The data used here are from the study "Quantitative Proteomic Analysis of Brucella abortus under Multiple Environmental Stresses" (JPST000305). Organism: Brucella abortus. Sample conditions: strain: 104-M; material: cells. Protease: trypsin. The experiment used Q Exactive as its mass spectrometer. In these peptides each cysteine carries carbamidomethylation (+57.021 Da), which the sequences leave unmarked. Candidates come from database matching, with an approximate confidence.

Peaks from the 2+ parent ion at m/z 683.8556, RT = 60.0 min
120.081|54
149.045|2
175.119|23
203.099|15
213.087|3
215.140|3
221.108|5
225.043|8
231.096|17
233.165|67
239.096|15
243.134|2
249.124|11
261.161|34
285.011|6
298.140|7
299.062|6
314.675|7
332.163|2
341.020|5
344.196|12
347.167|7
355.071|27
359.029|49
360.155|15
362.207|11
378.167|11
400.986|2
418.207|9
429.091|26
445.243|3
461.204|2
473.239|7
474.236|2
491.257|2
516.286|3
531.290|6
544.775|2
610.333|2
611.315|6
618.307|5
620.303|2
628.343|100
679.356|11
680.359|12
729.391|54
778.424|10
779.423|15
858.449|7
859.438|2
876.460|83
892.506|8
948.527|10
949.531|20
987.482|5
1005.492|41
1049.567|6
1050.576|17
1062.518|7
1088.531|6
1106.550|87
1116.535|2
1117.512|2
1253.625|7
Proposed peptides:
1. LFTEFTPLAGDR, very strong, 99%
Matched intensity: 62%; Bond coverage: 10 of 11; Organism: Brucella abortus; Precursor neutral mass: 1365.697 Da; Residues the ladder does not order: G10-D11
Peak annotations:
120.081	imm F
175.119	y1
233.165	a2
249.124	internal FT
261.161	b2
314.675	y6++
344.196	b3-H2O
347.167	y3
360.155	internal FTE-H2O
362.207	b3
378.167	internal FTE
418.207	y4
473.239	b4-H2O
531.290	y5
544.775	y10-H2O++
610.333	y6-H2O
611.315	y6-NH3
618.307	y11-H2O++
628.343	y6
729.391	y7
858.449	y8-H2O
859.438	y8-NH3
876.460	y8
1088.531	y10-H2O
1106.550	y10
1253.625	y11